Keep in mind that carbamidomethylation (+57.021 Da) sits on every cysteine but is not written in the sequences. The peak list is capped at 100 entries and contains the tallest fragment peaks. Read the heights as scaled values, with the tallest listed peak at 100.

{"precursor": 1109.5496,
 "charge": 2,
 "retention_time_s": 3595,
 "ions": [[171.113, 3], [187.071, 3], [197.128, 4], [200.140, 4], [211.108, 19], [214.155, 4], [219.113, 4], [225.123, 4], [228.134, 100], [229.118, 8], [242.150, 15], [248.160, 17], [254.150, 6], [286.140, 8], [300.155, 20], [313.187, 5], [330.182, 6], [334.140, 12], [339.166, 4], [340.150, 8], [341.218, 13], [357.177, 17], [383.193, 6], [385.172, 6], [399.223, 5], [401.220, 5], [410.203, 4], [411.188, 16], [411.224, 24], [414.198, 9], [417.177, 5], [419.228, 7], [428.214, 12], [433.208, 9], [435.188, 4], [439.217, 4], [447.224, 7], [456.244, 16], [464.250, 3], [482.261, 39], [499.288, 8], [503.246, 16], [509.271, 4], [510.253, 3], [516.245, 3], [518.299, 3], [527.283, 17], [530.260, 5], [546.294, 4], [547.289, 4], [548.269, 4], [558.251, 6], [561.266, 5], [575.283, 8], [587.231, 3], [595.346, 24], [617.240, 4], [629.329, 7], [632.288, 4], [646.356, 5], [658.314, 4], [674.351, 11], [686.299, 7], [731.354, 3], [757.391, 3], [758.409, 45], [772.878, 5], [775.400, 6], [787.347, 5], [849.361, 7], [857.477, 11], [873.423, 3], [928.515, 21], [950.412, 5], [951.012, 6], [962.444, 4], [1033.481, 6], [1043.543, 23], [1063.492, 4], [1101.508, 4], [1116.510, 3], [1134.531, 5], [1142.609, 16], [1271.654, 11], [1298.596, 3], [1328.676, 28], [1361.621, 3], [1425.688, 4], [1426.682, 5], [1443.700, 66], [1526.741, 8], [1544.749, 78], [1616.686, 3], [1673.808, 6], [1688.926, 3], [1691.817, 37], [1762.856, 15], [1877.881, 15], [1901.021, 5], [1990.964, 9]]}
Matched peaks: {"b2": 228.134, "y14": 1544.749, "y13": 1443.700, "y6": 758.409, "y4": 482.261, "y15": 1691.817, "y12": 1328.676, "y5": 595.346, "y3": 411.224, "y9": 1043.543, "y8": 928.515, "internal LDA": 300.155, "b2-NH3": 211.108, "b5": 527.283, "internal QLD": 357.177, "y2": 248.160, "y10": 1142.609, "b4": 456.244, "y17": 1877.881, "y16": 1762.856, "internal QL": 242.150, "b3": 341.218, "internal DAF": 334.140, "internal QLDA": 428.214, "y11": 1271.654, "b6": 674.351, "y7": 857.477, "y18": 1990.964, "a5": 499.288, "y14-H2O": 1526.741, "internal LD": 229.118, "internal GEV": 286.140, "internal LDAF": 447.224, "y15-H2O": 1673.808, "b7": 775.400, "y13-NH3": 1426.682, "a6": 646.356, "y14^2": 772.878, "internal QL-CO": 214.155, "internal AF": 219.113, "y13-H2O": 1425.688, "a2": 200.140, "b4-NH3": 439.217, "internal DAFT": 435.188, "b5-H2O": 509.271, "y4-H2O": 464.250, "internal AV": 171.113, "internal DA": 187.071, "b7-H2O": 757.391, "y16-NH3^2": 873.423, "b5-NH3": 510.253, "b13": 1361.621}
Likeliest peptide: VQLDAFTN[+0.9840]GEVDAVYLAYTK, probability 60%; else VQLDAFTN[+0.9840]GEVDAVYIAYTK, probability 35%
Mass alone cannot separate the I and L versions.

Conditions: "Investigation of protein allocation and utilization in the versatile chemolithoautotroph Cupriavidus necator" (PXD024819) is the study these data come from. The sample was sourced from Cupriavidus necator H16. Protease: trypsin. Instrument: Q Exactive HF; fragmentation: HCD.